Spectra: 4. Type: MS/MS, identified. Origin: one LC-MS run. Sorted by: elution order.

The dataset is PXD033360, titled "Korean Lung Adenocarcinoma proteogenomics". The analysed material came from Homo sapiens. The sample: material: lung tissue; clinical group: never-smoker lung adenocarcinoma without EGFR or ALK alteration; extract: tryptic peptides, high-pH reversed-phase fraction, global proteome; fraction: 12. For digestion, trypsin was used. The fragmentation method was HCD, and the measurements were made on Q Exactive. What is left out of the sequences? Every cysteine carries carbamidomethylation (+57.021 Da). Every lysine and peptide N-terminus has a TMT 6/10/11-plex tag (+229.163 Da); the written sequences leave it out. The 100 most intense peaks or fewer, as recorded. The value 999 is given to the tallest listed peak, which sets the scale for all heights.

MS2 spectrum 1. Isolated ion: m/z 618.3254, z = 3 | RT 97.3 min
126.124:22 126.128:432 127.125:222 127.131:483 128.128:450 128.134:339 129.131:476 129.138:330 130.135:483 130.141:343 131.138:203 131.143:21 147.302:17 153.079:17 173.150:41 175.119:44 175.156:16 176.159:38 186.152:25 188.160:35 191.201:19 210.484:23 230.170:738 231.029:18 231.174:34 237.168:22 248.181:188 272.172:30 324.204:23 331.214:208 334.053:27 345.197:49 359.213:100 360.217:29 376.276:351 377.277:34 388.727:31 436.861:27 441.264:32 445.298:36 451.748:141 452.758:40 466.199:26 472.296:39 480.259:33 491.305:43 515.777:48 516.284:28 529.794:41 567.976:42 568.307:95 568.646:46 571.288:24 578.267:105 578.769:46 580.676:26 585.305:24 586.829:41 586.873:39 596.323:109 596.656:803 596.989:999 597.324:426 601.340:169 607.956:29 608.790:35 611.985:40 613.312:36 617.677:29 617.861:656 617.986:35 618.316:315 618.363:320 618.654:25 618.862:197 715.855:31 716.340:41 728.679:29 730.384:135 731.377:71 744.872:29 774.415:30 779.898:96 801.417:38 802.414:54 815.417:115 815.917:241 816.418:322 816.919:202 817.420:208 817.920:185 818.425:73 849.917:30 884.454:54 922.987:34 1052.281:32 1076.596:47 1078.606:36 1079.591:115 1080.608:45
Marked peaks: tag reporter at 126.124, tag reporter at 126.128, tag reporter at 127.125, tag reporter at 127.131, tag reporter at 128.128, tag reporter at 128.134, tag reporter at 129.131, tag reporter at 129.138, tag reporter at 130.135, tag reporter at 130.141, tag reporter at 131.138, tag reporter at 131.143, tag ion at 230.170, tag ion iso1 at 231.174, y3²⁺ at 324.204, a1 at 331.214, b1 at 359.213, b1 iso1 at 360.217, y1 at 376.276, y1 iso1 at 377.277, y4²⁺ at 388.727, y6²⁺ at 452.758, b2 at 472.296, y2 at 491.305, parent-CH4SO³⁺ at 596.656, parent-CH4SO³⁺ iso1 at 596.989, parent-CH4SO³⁺ iso2 at 597.324, b3 at 601.340, parent-H2O³⁺ at 611.985, parent³⁺ at 617.986, parent³⁺ iso1 at 618.316, parent³⁺ iso2 at 618.654, b4 at 730.384, b5 at 801.417, b5 iso1 at 802.414, b6-CH4SO at 884.454
Proposed peptide: ELEEAM(ox)AGERDK picked at isotope +1
Est. probability: 0.99

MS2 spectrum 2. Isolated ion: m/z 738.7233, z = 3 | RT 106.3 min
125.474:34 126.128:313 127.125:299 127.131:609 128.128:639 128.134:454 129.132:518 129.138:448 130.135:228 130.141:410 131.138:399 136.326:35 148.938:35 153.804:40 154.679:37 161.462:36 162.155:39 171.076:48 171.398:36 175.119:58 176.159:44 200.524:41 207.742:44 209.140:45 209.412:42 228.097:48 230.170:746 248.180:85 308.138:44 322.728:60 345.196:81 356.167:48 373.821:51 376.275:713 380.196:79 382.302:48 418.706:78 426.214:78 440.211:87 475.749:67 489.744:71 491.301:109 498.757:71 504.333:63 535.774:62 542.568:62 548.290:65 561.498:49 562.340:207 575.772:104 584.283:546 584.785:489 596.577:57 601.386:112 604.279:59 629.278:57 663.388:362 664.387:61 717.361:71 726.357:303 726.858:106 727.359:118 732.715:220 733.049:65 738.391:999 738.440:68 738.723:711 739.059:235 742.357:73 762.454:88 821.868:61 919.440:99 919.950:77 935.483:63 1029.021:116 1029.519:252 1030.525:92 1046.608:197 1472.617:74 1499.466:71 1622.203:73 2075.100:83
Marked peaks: tag reporter at 126.128, tag reporter at 127.125, tag reporter at 127.131, tag reporter at 128.128, tag reporter at 128.134, tag reporter at 129.132, tag reporter at 129.138, tag reporter at 130.135, tag reporter at 130.141, tag reporter at 131.138, tag ion at 230.170, b1 at 345.196, y1 at 376.275, b4²⁺ at 380.196, b5-NH3²⁺ at 440.211, b6-NH3²⁺ at 489.744, y2 at 491.301, y3 at 562.340, b8-NH3²⁺ at 575.772, b8²⁺ at 584.283, b8²⁺ iso1 at 584.785, y4 at 663.388, y4 iso1 at 664.387, b11-H2O²⁺ at 717.361, b11²⁺ at 726.357, b11²⁺ iso1 at 726.858, b11²⁺ iso2 at 727.359, parent-NH3³⁺ at 732.715, parent-NH3³⁺ iso1 at 733.049, parent³⁺ at 738.391, parent³⁺ iso1 at 738.723, parent³⁺ iso2 at 739.059, b4-NH3 at 742.357, y5 at 762.454, b15²⁺ at 919.440, b15²⁺ iso1 at 919.950, y8 at 1046.608
Proposed peptide: DEERHVGDLGNVTADK picked at isotope +1
Est. probability: 0.99

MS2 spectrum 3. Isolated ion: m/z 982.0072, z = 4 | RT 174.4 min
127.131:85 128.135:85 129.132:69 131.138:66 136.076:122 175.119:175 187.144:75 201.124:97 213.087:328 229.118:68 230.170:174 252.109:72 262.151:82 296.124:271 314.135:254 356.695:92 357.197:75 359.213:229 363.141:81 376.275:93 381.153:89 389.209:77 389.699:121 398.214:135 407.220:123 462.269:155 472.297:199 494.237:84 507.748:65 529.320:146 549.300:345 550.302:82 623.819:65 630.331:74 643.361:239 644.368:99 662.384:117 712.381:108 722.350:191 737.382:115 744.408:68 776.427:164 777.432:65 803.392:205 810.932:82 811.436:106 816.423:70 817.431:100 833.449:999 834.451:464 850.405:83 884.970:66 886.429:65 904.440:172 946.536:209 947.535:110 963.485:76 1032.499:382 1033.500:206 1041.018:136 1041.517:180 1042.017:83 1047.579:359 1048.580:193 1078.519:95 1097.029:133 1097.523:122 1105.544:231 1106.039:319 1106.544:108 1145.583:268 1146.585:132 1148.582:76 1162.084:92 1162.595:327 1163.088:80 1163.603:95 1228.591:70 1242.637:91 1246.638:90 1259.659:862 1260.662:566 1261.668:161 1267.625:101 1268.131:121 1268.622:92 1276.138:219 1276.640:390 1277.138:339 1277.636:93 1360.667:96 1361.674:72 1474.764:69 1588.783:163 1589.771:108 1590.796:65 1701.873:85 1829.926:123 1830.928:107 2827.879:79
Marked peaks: tag reporter at 127.131, tag reporter at 128.135, tag reporter at 129.132, tag reporter at 131.138, y1 at 175.119, internal LS at 201.124, internal PD at 213.087, internal LD at 229.118, tag ion at 230.170, internal HN at 252.109, y2 at 262.151, internal PDT-H2O at 296.124, internal PDT at 314.135, b1 at 359.213, internal HNE-H2O at 363.141, internal HNE at 381.153, y4 at 462.269, b2 at 472.297, internal DLQH at 494.237, b3 at 529.320, y5 at 549.300, y5 iso1 at 550.302, y12²⁺ at 630.331, b4 at 643.361, b4 iso1 at 644.368, y6 at 662.384, y7 at 776.427, y7 iso1 at 777.432, b5 at 803.392, y8-NH3 at 816.423, y22³⁺ at 817.431, y8 at 833.449, y8 iso1 at 834.451, b6-H2O at 886.429, b6 at 904.440, y9 at 946.536, y9 iso1 at 947.535, b7 at 1032.499, b7 iso1 at 1033.500, b16²⁺ at 1041.018, b16²⁺ iso1 at 1041.517, b16²⁺ iso2 at 1042.017, y10 at 1047.579, y10 iso1 at 1048.580, b17-NH3²⁺ at 1097.029, b17-NH3²⁺ iso1 at 1097.523, b17²⁺ at 1105.544, b17²⁺ iso1 at 1106.039, b17²⁺ iso2 at 1106.544, b8 at 1145.583, b8 iso1 at 1146.585, b18²⁺ at 1162.084, b18²⁺ iso1 at 1162.595, b18²⁺ iso2 at 1163.088, y12-NH3 at 1242.637, b9 at 1246.638, y12 at 1259.659, y12 iso1 at 1260.662, y12 iso2 at 1261.668, b20-NH3²⁺ at 1267.625, b20-NH3²⁺ iso1 at 1268.131, b20-NH3²⁺ iso2 at 1268.622, b20²⁺ at 1276.138, b20²⁺ iso1 at 1276.640, b20²⁺ iso2 at 1277.138, b20²⁺ iso3 at 1277.636, b10 at 1360.667, b10 iso1 at 1361.674, b12 at 1588.783, b13 at 1701.873, b14 at 1829.926, b14 iso1 at 1830.928
Proposed peptide: EIGNCTQITNLDLQHNELLDLPDTIGNLSSLSR picked at isotope +2
Est. probability: 0.99

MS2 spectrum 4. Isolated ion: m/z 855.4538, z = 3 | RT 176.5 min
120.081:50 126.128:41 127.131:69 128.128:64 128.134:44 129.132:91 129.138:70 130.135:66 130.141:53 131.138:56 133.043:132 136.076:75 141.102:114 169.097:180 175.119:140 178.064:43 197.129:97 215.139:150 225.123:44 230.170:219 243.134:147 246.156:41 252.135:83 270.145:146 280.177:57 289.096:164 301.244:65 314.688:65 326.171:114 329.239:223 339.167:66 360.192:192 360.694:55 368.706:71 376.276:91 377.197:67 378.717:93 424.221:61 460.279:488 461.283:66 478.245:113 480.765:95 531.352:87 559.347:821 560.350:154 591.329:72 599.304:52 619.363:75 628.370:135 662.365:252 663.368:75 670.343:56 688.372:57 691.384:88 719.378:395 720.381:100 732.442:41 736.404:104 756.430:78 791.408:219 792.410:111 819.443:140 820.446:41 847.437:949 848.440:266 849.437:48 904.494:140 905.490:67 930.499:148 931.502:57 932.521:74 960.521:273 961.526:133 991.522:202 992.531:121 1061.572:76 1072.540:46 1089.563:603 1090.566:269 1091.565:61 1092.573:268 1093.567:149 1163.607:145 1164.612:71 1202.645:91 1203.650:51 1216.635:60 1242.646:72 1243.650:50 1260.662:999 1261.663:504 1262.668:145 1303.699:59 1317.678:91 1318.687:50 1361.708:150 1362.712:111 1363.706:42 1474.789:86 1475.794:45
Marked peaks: tag reporter at 126.128, tag reporter at 127.131, tag reporter at 128.128, tag reporter at 128.134, tag reporter at 129.132, tag reporter at 129.138, tag reporter at 130.135, tag reporter at 130.141, tag reporter at 131.138, imm(C(cam)) at 133.043, internal PA-CO at 141.102, internal PA at 169.097, y1 at 175.119, internal IT-H2O at 197.129, internal IT at 215.139, internal LE-H2O at 225.123, tag ion at 230.170, internal LE at 243.134, y2 at 246.156, internal TPA-H2O at 252.135, internal TPA at 270.145, internal CQ at 289.096, a1 at 301.244, b1 at 329.239, y3 at 377.197, b2 at 460.279, b2 iso1 at 461.283, y4 at 478.245, a3 at 531.352, b3 at 559.347, b3 iso1 at 560.350, y5 at 591.329, internal PATSLE at 599.304, y6 at 662.365, y6 iso1 at 663.368, a4 at 691.384, b4 at 719.378, b4 iso1 at 720.381, y7 at 791.408, y7 iso1 at 792.410, a5 at 819.443, a5 iso1 at 820.446, b5 at 847.437, b5 iso1 at 848.440, b5 iso2 at 849.437, y8 at 904.494, y8 iso1 at 905.490, a6 at 932.521, b6 at 960.521, b6 iso1 at 961.526, y9 at 991.522, y9 iso1 at 992.531, a7 at 1061.572, b7-NH3 at 1072.540, b7 at 1089.563, b7 iso1 at 1090.566, b7 iso2 at 1091.565, y10 at 1092.573, y10 iso1 at 1093.567, y11 at 1163.607, y11 iso1 at 1164.612, b8 at 1202.645, b8 iso1 at 1203.650, y12-H2O at 1242.646, y12-H2O iso1 at 1243.650, y12 at 1260.662, y12 iso1 at 1261.663, y12 iso2 at 1262.668, b9 at 1303.699, y13 at 1361.708, y13 iso1 at 1362.712, y13 iso2 at 1363.706, y14 at 1474.789, y14 iso1 at 1475.794
Proposed peptide: VMVCQLEITPATSLEALTMAR picked at isotope +1
Est. probability: 0.99